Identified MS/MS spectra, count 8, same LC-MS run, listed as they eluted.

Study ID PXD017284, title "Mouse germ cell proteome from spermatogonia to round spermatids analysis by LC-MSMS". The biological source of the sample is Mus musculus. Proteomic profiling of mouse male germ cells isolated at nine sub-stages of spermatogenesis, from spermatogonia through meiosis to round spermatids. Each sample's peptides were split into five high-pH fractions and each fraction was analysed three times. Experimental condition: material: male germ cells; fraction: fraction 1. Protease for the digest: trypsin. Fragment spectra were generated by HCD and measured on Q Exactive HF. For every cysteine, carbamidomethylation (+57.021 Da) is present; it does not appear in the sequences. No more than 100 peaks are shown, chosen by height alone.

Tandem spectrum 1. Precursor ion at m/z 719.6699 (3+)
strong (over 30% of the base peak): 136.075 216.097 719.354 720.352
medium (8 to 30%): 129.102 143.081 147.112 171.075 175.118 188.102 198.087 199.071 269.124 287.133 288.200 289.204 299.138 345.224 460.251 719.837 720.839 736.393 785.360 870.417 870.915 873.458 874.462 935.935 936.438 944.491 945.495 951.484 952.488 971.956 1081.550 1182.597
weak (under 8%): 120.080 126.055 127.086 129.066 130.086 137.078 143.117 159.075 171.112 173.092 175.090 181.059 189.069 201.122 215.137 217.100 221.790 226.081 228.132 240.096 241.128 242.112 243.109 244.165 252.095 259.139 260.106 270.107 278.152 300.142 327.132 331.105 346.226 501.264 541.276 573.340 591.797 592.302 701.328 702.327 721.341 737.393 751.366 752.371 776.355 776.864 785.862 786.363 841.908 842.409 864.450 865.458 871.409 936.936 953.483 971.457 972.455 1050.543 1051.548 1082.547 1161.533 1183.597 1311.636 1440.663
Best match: NTAMGLEEETHAHYIDVAR
Estimated confidence: near certain, 99%
Annotation: 175.12 = y(1)+ +R; 345.22 = y(3)+ +VA; 460.25 = y(4)+ +D; 573.34 = y(5)+ +I; 736.39 = y(6)+ +Y; 873.46 = y(7)+ +H; 944.49 = y(8)+ +A; 1081.55 = y(9)+ +H; 541.28 = y(9)++; 1182.60 = y(10)+ +T; 591.80 = y(10)++; 1311.64 = y(11)+ +E; 1440.66 = y(12)+ +E; 785.36 = y(13)++ +E; 841.91 = y(14)++ +L; 870.42 = y(15)++ +G; 935.94 = y(16)++ +M; 971.46 = y(17)++ +A; 216.10 = b(2)+ +NT; 287.13 = b(3)+ +A; 776.36 = y(13)-H2O++; 198.09 = b(2)-H2O+; 199.07 = b(2)-NH3+; 269.12 = b(3)-H2O+; 270.11 = b(3)-NH3+; 188.10 = a(2)+; 259.14 = a(3)+; 143.12 = int(GL-CO); 171.11 = int(GL); 173.09 = int(TA); 189.07 = int(MG); 260.11 = int(AMG); 136.08 = Y immonium; 137.08 = Y immonium isotope; 217.10 = b(2)+ isotope; 346.23 = y(3)+ isotope; 592.30 = y(10)++ isotope; 737.39 = y(6)+ isotope; 776.86 = y(13)-H2O++ isotope; 785.86 = y(13)++ isotope; 786.36 = y(13)++ 2nd isotope; 842.41 = y(14)++ isotope; 870.92 = y(15)++ isotope; 871.41 = y(15)++ 2nd isotope; 874.46 = y(7)+ isotope; 936.44 = y(16)++ isotope; 936.94 = y(16)++ 2nd isotope; 945.50 = y(8)+ isotope; 971.96 = y(17)++ isotope; 972.46 = y(17)++ 2nd isotope; 1082.55 = y(9)+ isotope; 1183.60 = y(10)+ isotope

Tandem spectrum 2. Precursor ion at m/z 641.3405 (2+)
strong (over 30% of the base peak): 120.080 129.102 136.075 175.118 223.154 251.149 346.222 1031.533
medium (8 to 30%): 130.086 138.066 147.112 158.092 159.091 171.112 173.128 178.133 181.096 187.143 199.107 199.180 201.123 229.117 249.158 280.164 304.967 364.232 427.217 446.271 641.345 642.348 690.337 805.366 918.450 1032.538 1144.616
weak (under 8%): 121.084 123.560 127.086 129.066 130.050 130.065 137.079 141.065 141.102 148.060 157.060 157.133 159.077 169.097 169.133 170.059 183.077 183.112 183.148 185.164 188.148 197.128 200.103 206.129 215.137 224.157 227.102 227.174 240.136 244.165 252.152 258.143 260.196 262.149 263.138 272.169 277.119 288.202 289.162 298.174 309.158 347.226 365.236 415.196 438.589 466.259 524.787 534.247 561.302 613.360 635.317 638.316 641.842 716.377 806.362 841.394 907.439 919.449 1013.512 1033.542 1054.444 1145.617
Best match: HLLLDEDALSR
Estimated confidence: near certain, 99%
Annotation: 175.12 = y(1)+ +R; 262.15 = y(2)+ +S; 446.27 = y(4)+ +AL; 561.30 = y(5)+ +D; 690.34 = y(6)+ +E; 805.37 = y(7)+ +D; 918.45 = y(8)+ +L; 1031.53 = y(9)+ +L; 1144.62 = y(10)+ +L; 251.15 = b(2)+ +HL; 364.23 = b(3)+ +L; 907.44 = b(8)+; 158.09 = y(1)-NH3+; 1013.51 = y(9)-H2O+; 346.22 = b(3)-H2O+; 223.15 = a(2)+; 641.35 = p++; 173.13 = int(LS-CO); 183.11 = int(LS-H2O); 199.18 = int(LL-CO); 201.12 = int(LS); 227.17 = int(LL); 229.12 = int(LD); 224.16 = a(2)+ isotope; 252.15 = b(2)+ isotope; 347.23 = b(3)-H2O+ isotope; 365.24 = b(3)+ isotope; 641.84 = p++ isotope; 806.36 = y(7)+ isotope; 919.45 = y(8)+ isotope; 1032.54 = y(9)+ isotope; 1033.54 = y(9)+ 2nd isotope; 1145.62 = y(10)+ isotope

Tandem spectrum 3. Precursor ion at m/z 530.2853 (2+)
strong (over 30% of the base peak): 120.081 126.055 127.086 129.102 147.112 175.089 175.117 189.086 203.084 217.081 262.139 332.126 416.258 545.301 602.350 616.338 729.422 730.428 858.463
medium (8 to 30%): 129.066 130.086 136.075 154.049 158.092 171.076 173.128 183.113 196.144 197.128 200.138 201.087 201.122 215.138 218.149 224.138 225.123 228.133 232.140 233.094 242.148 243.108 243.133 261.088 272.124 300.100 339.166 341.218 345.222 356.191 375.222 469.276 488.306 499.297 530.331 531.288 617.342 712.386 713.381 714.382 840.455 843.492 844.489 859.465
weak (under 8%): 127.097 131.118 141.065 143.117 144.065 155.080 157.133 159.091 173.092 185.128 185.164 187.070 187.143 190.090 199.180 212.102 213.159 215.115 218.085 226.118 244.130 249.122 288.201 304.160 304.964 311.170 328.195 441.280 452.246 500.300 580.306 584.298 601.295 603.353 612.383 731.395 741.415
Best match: SEIQNLLDK
Estimated confidence: near certain, 99%
Annotation: 147.11 = y(1)+ +K; 262.14 = y(2)+ +D; 375.22 = y(3)+ +L; 488.31 = y(4)+ +L; 602.35 = y(5)+ +N; 843.49 = y(7)+ +IQ; 217.08 = b(2)+ +SE; 129.10 = y(1)-H2O+; 130.09 = y(1)-NH3+; 244.13 = y(2)-H2O+; 713.38 = y(6)-NH3+; 189.09 = a(2)+; 341.22 = int(NLL); 356.19 = int(IQN); 469.28 = int(IQNL); 190.09 = a(2)+ isotope; 218.09 = b(2)+ isotope; 603.35 = y(5)+ isotope; 714.38 = y(6)-NH3+ isotope; 844.49 = y(7)+ isotope
Another precursor seems to contribute: AMEIAEALGR [z=2] - 175.12 = y(1)+; 203.08 = b(2)+; 232.14 = y(2)+; 332.13 = b(3)+; 345.22 = y(3)+; 416.26 = y(4)+; 545.30 = y(5)+; 616.34 = y(6)+; 729.42 = y(7)+; 858.46 = y(8)+

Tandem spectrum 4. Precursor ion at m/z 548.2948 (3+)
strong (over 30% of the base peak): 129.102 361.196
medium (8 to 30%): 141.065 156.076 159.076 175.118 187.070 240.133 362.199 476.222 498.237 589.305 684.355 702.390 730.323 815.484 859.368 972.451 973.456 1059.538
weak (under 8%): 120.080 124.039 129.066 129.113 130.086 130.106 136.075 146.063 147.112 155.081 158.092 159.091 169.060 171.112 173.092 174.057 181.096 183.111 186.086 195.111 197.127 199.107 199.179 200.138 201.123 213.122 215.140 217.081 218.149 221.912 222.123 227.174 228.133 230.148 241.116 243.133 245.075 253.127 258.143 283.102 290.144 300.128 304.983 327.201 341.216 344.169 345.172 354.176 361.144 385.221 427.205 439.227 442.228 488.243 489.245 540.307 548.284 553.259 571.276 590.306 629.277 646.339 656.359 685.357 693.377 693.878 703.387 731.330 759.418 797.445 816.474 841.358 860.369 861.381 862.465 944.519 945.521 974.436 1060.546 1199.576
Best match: KEPTKDELLLDWR
Estimated confidence: near certain, 99%
Annotation: 175.12 = y(1)+ +R; 361.20 = y(2)+ +W; 476.22 = y(3)+ +D; 589.31 = y(4)+ +L; 702.39 = y(5)+ +L; 815.48 = y(6)+ +L; 944.52 = y(7)+ +E; 1059.54 = y(8)+ +D; 693.38 = y(11)++ +PTK; 258.14 = b(2)+ +KE; 158.09 = y(1)-NH3+; 344.17 = y(2)-NH3+; 684.36 = y(11)-H2O++; 240.13 = b(2)-H2O+; 241.12 = b(2)-NH3+; 439.23 = b(4)-NH3+; 230.15 = a(2)+; 327.20 = a(3)+; 442.23 = int(PTKD); 129.11 = R immonium; 159.09 = W immonium; 345.17 = y(2)-NH3+ isotope; 362.20 = y(2)+ isotope; 590.31 = y(4)+ isotope; 693.88 = y(11)++ isotope; 945.52 = y(7)+ isotope; 1060.55 = y(8)+ isotope
Another precursor seems to contribute: GEAGQNLLETMAHDR [z=3] - 187.07 = b(2)+; 290.14 = y(2)+; 427.21 = y(3)+; 498.24 = y(4)+; 629.28 = y(5)+; 730.32 = y(6)+; 859.37 = y(7)+; 972.45 = y(8)+; 1199.58 = y(10)+

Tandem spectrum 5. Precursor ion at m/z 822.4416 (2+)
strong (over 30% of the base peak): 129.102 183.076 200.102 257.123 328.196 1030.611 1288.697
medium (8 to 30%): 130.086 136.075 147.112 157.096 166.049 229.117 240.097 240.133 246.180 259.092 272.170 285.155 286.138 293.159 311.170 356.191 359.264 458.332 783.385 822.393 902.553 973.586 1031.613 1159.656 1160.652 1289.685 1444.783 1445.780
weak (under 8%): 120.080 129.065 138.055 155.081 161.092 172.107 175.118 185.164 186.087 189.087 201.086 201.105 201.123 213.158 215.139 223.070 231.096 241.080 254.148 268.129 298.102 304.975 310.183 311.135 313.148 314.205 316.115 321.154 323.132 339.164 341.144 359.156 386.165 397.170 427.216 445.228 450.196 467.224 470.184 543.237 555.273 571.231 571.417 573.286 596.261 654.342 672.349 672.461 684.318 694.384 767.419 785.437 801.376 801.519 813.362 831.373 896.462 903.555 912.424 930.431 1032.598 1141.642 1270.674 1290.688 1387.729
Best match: AQGVEEGATETLVLVK
Estimated confidence: near certain, 99%
Annotation: 147.11 = y(1)+ +K; 246.18 = y(2)+ +V; 359.26 = y(3)+ +L; 458.33 = y(4)+ +V; 571.42 = y(5)+ +L; 672.46 = y(6)+ +T; 902.55 = y(8)+ +TE; 973.59 = y(9)+ +A; 1030.61 = y(10)+ +G; 1159.66 = y(11)+ +E; 1288.70 = y(12)+ +E; 694.38 = y(13)++ +V; 1444.78 = y(14)+ +G; 200.10 = b(2)+ +AQ; 257.12 = b(3)+ +G; 356.19 = b(4)+ +V; 129.10 = y(1)-H2O+; 130.09 = y(1)-NH3+; 1141.64 = y(11)-H2O+; 1270.67 = y(12)-H2O+; 183.08 = b(2)-NH3+; 240.10 = b(3)-NH3+; 339.16 = b(4)-NH3+; 467.22 = b(5)-H2O+; 596.26 = b(6)-H2O+; 172.11 = a(2)+; 328.20 = a(4)+; 129.07 = int(GA); 157.10 = int(GV); 185.16 = int(LV-CO); 186.09 = int(QG); 201.12 = int(VE-CO); 213.16 = int(LV); 215.14 = int(TL); 229.12 = int(VE); 231.10 = int(TE); 241.08 = int(EE-H2O); 259.09 = int(EE); 268.13 = int(GVE-H2O); 285.16 = int(QGV); 286.14 = int(GVE); 314.21 = int(TLV); 359.16 = int(EGAT); 445.23 = int(TETL); 201.11 = b(2)+ isotope; 903.56 = y(8)+ isotope; 1031.61 = y(10)+ isotope; 1160.65 = y(11)+ isotope; 1445.78 = y(14)+ isotope

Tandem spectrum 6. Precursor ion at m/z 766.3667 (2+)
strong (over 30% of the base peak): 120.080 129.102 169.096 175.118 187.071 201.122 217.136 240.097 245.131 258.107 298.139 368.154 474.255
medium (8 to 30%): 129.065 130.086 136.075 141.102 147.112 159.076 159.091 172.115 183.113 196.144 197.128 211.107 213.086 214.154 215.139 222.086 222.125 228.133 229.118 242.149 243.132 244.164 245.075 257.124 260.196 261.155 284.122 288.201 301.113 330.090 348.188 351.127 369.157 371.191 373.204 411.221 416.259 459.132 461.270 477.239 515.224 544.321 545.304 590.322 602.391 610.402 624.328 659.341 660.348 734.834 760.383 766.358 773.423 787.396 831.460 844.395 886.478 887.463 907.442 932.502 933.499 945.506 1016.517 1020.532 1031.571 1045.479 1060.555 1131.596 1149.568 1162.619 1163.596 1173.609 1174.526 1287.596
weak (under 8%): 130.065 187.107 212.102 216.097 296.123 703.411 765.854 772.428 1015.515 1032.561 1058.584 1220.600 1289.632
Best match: MLLEEEYYLSNK
Estimated confidence: near certain, 99%
Annotation: 147.11 = y(1)+ +K; 261.16 = y(2)+ +N; 348.19 = y(3)+ +S; 461.27 = y(4)+ +L; 624.33 = y(5)+ +Y; 787.40 = y(6)+ +Y; 1045.48 = y(8)+ +EE; 1174.53 = y(9)+ +E; 1287.60 = y(10)+ +L; 245.13 = b(2)+ +ML; 129.10 = y(1)-H2O+; 130.09 = y(1)-NH3+; 217.14 = a(2)+; 136.08 = Y immonium
Another precursor seems to contribute: DAALMVTNDGATILK [z=2] - 187.07 = b(2)+; 258.11 = b(3)+; 260.20 = y(2)+; 371.19 = b(4)+; 831.46 = y(8)+; 932.50 = y(9)+; 1031.57 = y(10)+

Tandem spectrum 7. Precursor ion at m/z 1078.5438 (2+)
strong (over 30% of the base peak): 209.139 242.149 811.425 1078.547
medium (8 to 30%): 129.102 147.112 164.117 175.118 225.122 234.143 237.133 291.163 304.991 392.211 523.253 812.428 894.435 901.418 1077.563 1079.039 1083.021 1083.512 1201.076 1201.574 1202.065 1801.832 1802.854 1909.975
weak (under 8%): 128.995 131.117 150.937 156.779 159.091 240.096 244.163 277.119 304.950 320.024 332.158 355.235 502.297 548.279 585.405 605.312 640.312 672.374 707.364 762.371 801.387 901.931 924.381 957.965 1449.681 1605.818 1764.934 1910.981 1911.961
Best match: LQIPEEEREPVEAIMTGSK
Estimated confidence: very likely, 90%
Annotation: 147.11 = y(1)+ +K; 234.14 = y(2)+ +S; 291.16 = y(3)+ +G; 392.21 = y(4)+ +T; 523.25 = y(5)+ +M; 707.36 = y(7)+ +AI; 1801.83 = y(16)+; 901.42 = y(16)++; 957.97 = y(17)++ +I; 242.15 = b(2)+ +LQ; 355.24 = b(3)+ +I; 129.10 = y(1)-H2O+; 225.12 = b(2)-NH3+

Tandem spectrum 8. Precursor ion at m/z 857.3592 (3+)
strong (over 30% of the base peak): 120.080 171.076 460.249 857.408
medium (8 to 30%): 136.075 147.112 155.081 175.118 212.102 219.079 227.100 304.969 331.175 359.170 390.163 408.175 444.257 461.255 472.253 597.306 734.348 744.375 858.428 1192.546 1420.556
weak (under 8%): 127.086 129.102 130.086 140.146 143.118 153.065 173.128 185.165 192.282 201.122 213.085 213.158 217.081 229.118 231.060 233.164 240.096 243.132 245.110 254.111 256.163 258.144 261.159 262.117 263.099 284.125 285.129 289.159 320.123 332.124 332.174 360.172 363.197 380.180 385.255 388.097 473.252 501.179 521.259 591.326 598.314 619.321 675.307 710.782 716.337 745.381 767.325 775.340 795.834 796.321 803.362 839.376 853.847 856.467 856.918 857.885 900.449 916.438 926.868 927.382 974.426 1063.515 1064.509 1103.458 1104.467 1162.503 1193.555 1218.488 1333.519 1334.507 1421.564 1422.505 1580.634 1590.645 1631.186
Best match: DMPGGFLFDGLSDDEDDFHPSTR
Estimated confidence: near certain, 99%
Annotation: 175.12 = y(1)+ +R; 363.20 = y(3)+ +ST; 460.25 = y(4)+ +P; 597.31 = y(5)+ +H; 744.38 = y(6)+ +F; 974.43 = y(8)+ +DD; 1103.46 = y(9)+ +E; 1218.49 = y(10)+ +D; 1333.52 = y(11)+ +D; 1420.56 = y(12)+ +S; 710.78 = y(12)++; 767.33 = y(13)++ +L; 1590.65 = y(14)+ +G; 795.83 = y(14)++; 926.87 = y(16)++ +FD; 1162.50 = y(21)++; 775.34 = y(21)+++; 219.08 = a(2)+; 212.10 = int(PGG); 258.14 = int(GLS); 262.12 = int(GGF); 320.12 = int(FDG); 359.17 = int(PGGF); 472.25 = int(PGGFL); 619.32 = int(PGGFLF); 120.08 = F immonium; 360.17 = int(PGGF) isotope; 461.26 = y(4)+ isotope; 473.25 = int(PGGFL) isotope; 598.31 = y(5)+ isotope; 745.38 = y(6)+ isotope; 1104.47 = y(9)+ isotope; 1421.56 = y(12)+ isotope